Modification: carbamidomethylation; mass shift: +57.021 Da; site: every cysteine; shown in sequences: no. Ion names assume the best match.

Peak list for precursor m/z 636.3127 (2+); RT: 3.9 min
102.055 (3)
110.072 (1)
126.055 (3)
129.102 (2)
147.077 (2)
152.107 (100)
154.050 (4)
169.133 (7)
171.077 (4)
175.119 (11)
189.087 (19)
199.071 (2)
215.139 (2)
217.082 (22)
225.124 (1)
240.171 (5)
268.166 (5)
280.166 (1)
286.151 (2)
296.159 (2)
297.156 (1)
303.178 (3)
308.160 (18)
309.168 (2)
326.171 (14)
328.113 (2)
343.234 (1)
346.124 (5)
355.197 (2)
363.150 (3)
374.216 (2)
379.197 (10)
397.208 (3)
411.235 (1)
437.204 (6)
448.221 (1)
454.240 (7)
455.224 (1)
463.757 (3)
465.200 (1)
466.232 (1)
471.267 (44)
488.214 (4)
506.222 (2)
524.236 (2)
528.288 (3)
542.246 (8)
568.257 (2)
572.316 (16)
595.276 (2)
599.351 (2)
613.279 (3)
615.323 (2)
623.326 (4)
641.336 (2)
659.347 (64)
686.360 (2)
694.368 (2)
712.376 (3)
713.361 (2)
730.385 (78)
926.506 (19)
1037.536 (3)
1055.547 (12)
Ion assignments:
m/z 730.385: y7
m/z 659.347: y6
m/z 471.267: y4
m/z 217.082: b2
m/z 189.087: a2
m/z 926.506: y8
m/z 308.160: internal EK(cr)-H2O
m/z 572.316: y5
m/z 326.171: internal EK(cr)
m/z 1055.547: y9
m/z 175.119: y1
m/z 379.197: internal EK(cr)A-H2O
m/z 542.246: b4
m/z 454.240: y4-NH3
m/z 346.124: b3
m/z 268.166: internal K(cr)A
m/z 240.171: internal K(cr)A-CO
m/z 397.208: internal EK(cr)A
m/z 1037.536: y9-H2O
m/z 712.376: y7-H2O
m/z 463.757: y8^2+
m/z 303.178: y2
m/z 102.055: E immonium
m/z 613.279: b5
m/z 355.197: internal K(cr)AS
m/z 524.236: b4-H2O
m/z 595.276: b5-H2O
m/z 374.216: y3
m/z 641.336: y6-H2O
m/z 328.113: b3-H2O
m/z 713.361: y7-NH3
m/z 286.151: y2-NH3
m/z 199.071: b2-H2O
m/z 297.156: internal PAQ
Possible identities:
1. SEEK(cr)ASTPAQR, secure
Chemical formula: C52H86N16O21
Mass error: -3.5 ppm
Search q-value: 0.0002
Protein's organism: Escherichia coli
Precursor neutral mass: 1270.611 Da
Residues whose order the peaks leave open: S1-E2

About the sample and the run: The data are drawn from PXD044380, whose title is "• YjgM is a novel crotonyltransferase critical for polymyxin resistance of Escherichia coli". Sample origin: Escherichia coli. Whole-cell protein digested with trypsin; crotonyl-lysine peptides enriched with anti-crotonyl resin; nanoLC on a 15 cm C18 column with a 40 min gradient; NSI Q Exactive Plus MS/MS. Conditions of this sample: material: whole-cell protein; genotype: wild type; extract: crotonyl-lysine peptide enrichment. Digest: trypsin. Fragmentation mode: HCD.